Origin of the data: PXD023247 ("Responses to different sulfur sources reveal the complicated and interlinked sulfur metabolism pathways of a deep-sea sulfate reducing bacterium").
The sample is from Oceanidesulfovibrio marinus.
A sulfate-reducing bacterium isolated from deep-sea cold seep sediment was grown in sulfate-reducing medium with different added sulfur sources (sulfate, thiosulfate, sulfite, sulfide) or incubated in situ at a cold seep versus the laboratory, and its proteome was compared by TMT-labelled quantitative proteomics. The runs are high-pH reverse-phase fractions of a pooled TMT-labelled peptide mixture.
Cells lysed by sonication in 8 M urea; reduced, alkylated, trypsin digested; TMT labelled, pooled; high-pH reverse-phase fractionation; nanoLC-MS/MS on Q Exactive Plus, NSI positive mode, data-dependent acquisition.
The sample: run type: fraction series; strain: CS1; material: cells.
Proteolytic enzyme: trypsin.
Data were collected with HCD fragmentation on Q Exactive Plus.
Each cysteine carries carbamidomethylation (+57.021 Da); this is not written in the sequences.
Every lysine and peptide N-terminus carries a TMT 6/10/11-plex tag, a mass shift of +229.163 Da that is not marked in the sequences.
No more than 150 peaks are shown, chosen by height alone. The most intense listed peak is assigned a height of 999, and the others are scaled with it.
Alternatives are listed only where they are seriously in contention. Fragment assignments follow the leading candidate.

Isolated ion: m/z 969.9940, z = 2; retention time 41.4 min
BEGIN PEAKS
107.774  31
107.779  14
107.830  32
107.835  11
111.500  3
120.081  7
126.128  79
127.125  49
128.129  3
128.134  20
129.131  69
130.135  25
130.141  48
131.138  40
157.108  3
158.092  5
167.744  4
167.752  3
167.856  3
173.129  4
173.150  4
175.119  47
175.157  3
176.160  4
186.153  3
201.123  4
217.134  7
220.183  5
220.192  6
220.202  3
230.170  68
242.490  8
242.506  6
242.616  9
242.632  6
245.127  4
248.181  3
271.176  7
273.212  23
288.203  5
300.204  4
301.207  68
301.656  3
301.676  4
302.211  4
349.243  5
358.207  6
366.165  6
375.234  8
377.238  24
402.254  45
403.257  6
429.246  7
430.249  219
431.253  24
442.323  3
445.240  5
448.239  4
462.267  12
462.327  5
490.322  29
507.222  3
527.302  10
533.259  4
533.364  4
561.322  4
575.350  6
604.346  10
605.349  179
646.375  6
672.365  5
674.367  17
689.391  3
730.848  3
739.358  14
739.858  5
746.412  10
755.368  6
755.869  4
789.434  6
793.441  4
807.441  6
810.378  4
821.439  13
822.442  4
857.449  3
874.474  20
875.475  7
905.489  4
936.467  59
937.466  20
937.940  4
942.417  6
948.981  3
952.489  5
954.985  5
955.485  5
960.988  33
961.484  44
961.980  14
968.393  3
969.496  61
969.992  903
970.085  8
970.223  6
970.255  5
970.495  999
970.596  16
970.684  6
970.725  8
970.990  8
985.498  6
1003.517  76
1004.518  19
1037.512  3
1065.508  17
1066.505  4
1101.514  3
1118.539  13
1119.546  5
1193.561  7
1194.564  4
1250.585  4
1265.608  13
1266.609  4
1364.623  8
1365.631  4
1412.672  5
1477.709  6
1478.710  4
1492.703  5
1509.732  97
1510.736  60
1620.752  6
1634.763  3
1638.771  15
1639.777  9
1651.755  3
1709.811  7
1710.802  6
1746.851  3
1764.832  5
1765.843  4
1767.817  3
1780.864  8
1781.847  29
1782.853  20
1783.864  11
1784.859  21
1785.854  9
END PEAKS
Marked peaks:
y1 +R: 175.12
y2 +I: 288.20
y3 +S: 375.23
y4 +S: 462.27
y5 +L: 575.35
y6 +N: 689.39
y7 +G: 746.41
y8 +Q: 874.47
y9 +E: 1003.52
y10 +D: 1118.54
y11 +F: 1265.61
y12 +F: 1412.67
y13 +P: 1509.73
y13^2: 755.37
y14 +E: 1638.77
b1 +A: 301.21
b2 +E: 430.25
b3 +P: 527.30
b4 +F: 674.37
b5 +F: 821.44
b6 +D: 936.47
b7 +E: 1065.51
b8 +Q: 1193.56
b9 +G: 1250.59
b10 +N: 1364.62
b11 +L: 1477.71
b13 +SS: 1651.76
y1-H2O: 157.11
y1-NH3: 158.09
y2-NH3: 271.18
y3-NH3: 358.21
y4-NH3: 445.24
y6-NH3: 672.37
y8-NH3: 857.45
y9-H2O: 985.50
y10-NH3: 1101.51
y13-NH3: 1492.70
y14-H2O: 1620.75
b13-NH3: 1634.76
b14-H2O: 1746.85
a1: 273.21
a2: 402.25
a4: 646.38
a5: 793.44
a7: 1037.51
prec-H2O^2: 960.99
prec-NH3^2: 961.48
prec^2: 969.99
internal-LS-CO: 173.13
internal-LS: 201.12
internal-PF-CO: 217.13
internal-PF: 245.13
internal-PFFD: 507.22
F immonium: 120.08
whole tag: 230.17
reporter ion: 126.13
reporter ion: 127.13
reporter ion: 128.13
reporter ion: 128.13
reporter ion: 129.13
reporter ion: 130.14
reporter ion: 130.14
reporter ion: 131.14
b1 13C: 302.21
a2 13C: 403.26
b2 13C: 431.25
y13^2 13C: 755.87
b5 13C: 822.44
y8 13C: 875.48
b6 13C: 937.47
prec-NH3^2 13C: 961.98
y9 13C: 1004.52
b7 13C: 1066.51
y10 13C: 1119.55
b8 13C: 1194.56
y11 13C: 1266.61
b10 13C: 1365.63
b11 13C: 1478.71
y13 13C: 1510.74
y14 13C: 1639.78
Possible peptides:
  AEPFFDEQGNLSSIR [0.99]
Mods: only the fixed ones; Formula: C83[13C]4H132N21[15N]O28; Theoretical neutral mass: 1937.9686 Da; Mass error: +2.5 ppm; Matched intensity: 59%; Bonds covered: 14 of 14; Precursor neutral mass: 1937.973 Da; Order not shown by the fragments: none